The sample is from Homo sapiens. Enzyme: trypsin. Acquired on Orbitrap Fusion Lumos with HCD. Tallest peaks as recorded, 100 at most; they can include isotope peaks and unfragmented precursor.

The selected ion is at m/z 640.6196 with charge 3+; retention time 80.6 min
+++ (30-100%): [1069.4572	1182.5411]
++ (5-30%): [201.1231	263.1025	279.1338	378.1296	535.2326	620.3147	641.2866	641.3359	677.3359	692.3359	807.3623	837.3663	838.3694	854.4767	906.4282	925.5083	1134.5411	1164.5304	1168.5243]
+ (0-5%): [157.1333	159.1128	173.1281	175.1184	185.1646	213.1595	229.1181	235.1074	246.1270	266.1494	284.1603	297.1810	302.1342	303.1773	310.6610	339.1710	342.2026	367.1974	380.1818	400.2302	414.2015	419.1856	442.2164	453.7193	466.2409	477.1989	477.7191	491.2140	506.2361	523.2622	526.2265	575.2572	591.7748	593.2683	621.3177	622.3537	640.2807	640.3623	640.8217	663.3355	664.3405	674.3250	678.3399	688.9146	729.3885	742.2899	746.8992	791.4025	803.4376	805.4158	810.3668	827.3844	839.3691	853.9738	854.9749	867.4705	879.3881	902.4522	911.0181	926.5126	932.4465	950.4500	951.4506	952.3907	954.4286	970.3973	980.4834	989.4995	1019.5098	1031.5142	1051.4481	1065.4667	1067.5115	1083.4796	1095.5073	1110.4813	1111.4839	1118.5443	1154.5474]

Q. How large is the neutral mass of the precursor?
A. Taking the proton mass 1.00728 off the m/z and then multiplying by 3 gives 1918.837 Da.

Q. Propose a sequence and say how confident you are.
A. N(+0.98)LIGTYM(+15.99)C(+57.02)IC(+57.02)GPGYQR (confident)

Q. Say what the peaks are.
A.
175.1184,y(1)
303.1773,y(2)
466.2409,y(3)
523.2622,y(4)
620.3147,y(5)
310.6610,y(5)^2
677.3359,y(6)
339.1710,y(6)^2
837.3663,y(7)
419.1856,y(7)^2
950.4500,y(8)
1110.4813,y(9)
229.1181,b(2)
342.2026,b(3)
663.3355,b(6)
810.3668,b(7)
970.3973,b(8)
1083.4796,b(9)
506.2361,y(4)-NH3
952.3907,b(8)-H2O
1065.4667,b(9)-H2O
201.1231,a(2)
621.3177,y(5)+i
678.3399,y(6)+i
838.3694,y(7)+i
839.3691,y(7)+2i
951.4506,y(8)+i
1111.4839,y(9)+i

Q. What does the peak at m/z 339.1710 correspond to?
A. m/z 339.1710: y(6)^2, the last 6 residues (GPGYQR), charge 2+.

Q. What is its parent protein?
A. Fibrillin-1 (FBN1, P35555), residues 2267 to 2282.

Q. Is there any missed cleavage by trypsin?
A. It has none.

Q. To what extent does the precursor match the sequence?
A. The error is -0.3 ppm relative to the theoretical m/z of 640.6198.